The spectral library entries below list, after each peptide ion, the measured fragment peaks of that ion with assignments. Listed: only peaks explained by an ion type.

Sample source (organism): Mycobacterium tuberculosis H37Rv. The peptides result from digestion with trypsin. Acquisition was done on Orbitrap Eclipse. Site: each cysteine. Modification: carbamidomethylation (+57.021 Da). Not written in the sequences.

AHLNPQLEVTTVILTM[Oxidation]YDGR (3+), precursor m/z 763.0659
110.071 18 H immonium
136.076 53 Y immonium
173.129 15 int. VT-28
175.119 23 y1
201.124 19 int. VT
209.103 24 b2
232.141 52 y2
331.174 14 b6^2
387.718 25 b7^2
436.231 36 b4
452.240 51 b8^2
501.775 41 b9^2
510.229 23 y4
593.818 37 b11-18^2
643.355 23 b12-18^2
657.271 29 y5
661.340 35 b6
694.317 45 y6-64
748.369 18 y13-18^2
758.318 100 y6
774.430 31 b7
807.398 42 y7-64
871.400 71 y7
903.469 78 b8
920.483 57 y8-64
966.488 13 y8-18
984.486 80 y8
1002.540 35 b9
1019.555 16 y9-64
1083.542 26 y9
1120.596 16 y10-64
1184.605 19 y10
1186.621 37 b11-18
1221.642 13 y11-64
1285.668 23 y11
Match confidence: 0.99

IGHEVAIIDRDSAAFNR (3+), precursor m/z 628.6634
110.071 23 H immonium
120.081 13 F immonium
175.119 30 y1
308.172 17 b3
324.130 8 int. GHE
437.216 13 b4
468.738 20 y8^2
571.963 55 y15^3
582.793 12 y10^2
590.968 24 y16^3
607.323 8 b6
639.334 10 y11^2
665.335 9 y6
674.855 44 y12^2
724.388 80 y13^2
779.904 11 y14-18^2
780.393 13 y14-17^2
788.910 100 y14^2
855.429 9 b16^2
885.946 12 y16^2
Match confidence: 0.99